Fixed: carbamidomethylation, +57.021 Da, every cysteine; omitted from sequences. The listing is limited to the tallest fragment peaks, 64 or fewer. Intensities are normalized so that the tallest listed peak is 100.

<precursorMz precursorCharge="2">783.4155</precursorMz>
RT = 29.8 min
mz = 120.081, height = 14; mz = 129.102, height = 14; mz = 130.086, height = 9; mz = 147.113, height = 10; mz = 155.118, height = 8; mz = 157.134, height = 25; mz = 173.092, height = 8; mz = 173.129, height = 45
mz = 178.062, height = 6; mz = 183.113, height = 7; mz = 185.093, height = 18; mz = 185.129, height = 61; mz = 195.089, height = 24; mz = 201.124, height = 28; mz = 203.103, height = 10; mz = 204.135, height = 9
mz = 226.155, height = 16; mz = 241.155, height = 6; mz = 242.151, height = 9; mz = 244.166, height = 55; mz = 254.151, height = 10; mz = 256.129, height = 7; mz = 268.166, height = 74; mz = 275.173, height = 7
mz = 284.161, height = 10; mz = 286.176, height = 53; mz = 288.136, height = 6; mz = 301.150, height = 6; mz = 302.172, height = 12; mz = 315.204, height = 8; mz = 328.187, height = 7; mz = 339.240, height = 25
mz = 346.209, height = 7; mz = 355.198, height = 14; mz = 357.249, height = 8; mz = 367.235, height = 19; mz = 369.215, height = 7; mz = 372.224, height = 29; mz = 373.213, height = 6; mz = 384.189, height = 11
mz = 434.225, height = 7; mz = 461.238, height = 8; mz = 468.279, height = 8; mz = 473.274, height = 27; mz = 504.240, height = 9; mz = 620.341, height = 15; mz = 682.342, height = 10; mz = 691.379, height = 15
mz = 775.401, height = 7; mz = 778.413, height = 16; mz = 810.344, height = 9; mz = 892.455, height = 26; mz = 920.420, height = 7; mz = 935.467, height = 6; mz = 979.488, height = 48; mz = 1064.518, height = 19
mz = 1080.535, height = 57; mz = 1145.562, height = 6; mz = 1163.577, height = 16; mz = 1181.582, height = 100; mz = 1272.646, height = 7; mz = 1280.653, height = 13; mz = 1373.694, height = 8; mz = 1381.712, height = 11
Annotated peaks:
ion	m/z
y(1) +K	147.11
y(2) +P	244.17
y(3) +A	315.20
y(4) +G	372.22
y(5) +T	473.27
y(6) +F	620.34
y(7) +A	691.38
y(8) +S	778.41
y(9) +N	892.46
y(10) +S	979.49
y(11) +T	1080.54
y(12) +T	1181.58
y(13) +V	1280.65
b(2) +IA	185.13
b(3) +T	286.18
y(1)-H2O	129.10
y(1)-NH3	130.09
y(2)-H2O	226.16
y(4)-NH3	355.20
y(12)-H2O	1163.58
y(14)-H2O^2	682.34
b(3)-H2O	268.17
b(4)-H2O	367.24
b(5)-H2O	468.28
a(2)	157.13
internal-AT	173.09
internal-TV-CO	173.13
internal-TV-H2O	183.11
internal-TT-H2O	185.09
internal-TV	201.12
internal-TT	203.10
internal-TVT-H2O	284.16
internal-TVT	302.17
F immonium	120.08
Putative IDs:
  IATVTTSNSAFTGAPK (near certain, 99%)
Precursor mass error: +4.3 ppm
Backbone bonds with an ion: 14 of 15
Neutral mass: 1564.816 Da
Order not shown by the fragments: I1-A2

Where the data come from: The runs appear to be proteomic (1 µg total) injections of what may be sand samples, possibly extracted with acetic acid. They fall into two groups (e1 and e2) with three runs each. The protease here was trypsin. The technique used to fragment the peptides was HCD.